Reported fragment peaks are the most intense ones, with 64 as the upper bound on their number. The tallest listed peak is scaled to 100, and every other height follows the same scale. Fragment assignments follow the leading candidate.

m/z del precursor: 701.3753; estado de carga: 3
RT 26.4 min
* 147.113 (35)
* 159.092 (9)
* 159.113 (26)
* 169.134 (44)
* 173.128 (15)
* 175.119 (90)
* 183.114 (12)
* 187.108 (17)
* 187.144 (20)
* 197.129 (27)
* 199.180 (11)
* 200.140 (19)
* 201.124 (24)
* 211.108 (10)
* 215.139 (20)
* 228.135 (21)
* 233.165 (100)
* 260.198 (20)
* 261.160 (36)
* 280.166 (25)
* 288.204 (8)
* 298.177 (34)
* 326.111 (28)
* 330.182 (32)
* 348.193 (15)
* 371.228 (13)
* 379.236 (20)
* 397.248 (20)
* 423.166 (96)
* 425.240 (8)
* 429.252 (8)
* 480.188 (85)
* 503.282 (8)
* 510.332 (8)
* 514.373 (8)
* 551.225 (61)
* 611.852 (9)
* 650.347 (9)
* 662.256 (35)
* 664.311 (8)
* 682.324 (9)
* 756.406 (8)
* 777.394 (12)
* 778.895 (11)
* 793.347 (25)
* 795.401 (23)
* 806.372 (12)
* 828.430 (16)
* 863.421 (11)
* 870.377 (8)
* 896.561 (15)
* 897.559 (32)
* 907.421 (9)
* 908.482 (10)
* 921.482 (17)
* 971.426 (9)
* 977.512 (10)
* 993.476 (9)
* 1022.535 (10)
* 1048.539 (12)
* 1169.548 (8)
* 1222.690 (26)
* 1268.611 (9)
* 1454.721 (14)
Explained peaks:
147.113 y1+
260.198 y2+
503.282 y4+
650.347 y11++
778.895 y13++
828.430 y14++
921.482 y16++
261.160 b2+
348.193 b3+
371.228 y3-NH3+
330.182 b3-H2O+
429.252 b4-H2O+
233.165 a2+
Suggested sequence: FLSVVQEGRPNLQMDQIK (90%)
PTMs: none
Formula: C92H152N26O28S
Precursor error: +2.4 ppm
Bonds covered: 8 of 17
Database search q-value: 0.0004
From protein: Putative Signal peptide peptidase SppA (NITMOv2_3323, A0A0K2GFI8)
Position in protein: 209-226
Organism: Nitrospira moscoviensis
Residues whose order the peaks leave open: F1-L2, Q6-E7, G8-M14, D15-Q16

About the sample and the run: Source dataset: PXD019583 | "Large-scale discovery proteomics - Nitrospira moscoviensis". Source species: Nitrospira moscoviensis. Sample conditions: strain: M-1; genome: NZ_CP011801.1; material: cells; medium: NOB mineral salts medium with nitrite; setting: membrane bioreactor, steady state; extract: membrane protein fraction (DDM solubilised). Cleaved with trypsin. Analysis was carried out on Q Exactive.